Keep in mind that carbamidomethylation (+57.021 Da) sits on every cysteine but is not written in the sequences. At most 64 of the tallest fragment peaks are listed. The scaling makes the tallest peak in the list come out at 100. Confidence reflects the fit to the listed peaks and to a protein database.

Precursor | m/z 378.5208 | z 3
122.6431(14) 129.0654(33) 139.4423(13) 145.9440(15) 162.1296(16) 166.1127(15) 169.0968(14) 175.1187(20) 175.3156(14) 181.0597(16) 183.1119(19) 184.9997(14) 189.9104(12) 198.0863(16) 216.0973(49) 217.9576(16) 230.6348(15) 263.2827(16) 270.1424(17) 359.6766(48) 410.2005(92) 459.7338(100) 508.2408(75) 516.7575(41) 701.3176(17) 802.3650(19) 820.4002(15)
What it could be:
#1 TNVTEEERR	high
PTMs: none; Explained intensity: 68%; Cleavages seen: 7 of 8; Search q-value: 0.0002; Order not fixed by the main ion series: none
Peak annotations: y_2(2+) 166.1127; y_1 175.1187; b_2-18 198.0863; b_2 216.0973; y_3(2+) 230.6348; y_5(2+) 359.6766; y_6(2+) 410.2005; y_7(2+) 459.7338; y_8-17(2+) 508.2408; y_8(2+) 516.7575; y_5-17 701.3176; y_6-17 802.3650

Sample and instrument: Origin (species): Nitrososphaera viennensis EN76. The sample: strain: EN76; material: membrane protein complex (ammonia monooxygenase band); treatment: DSSO cross-linking; medium: freshwater medium with ammonium chloride and pyruvate, continuous culture; extract: DDM membrane extract, BN-PAGE band 7. Digestion: trypsin. Acquisition: HCD on Q Exactive HF.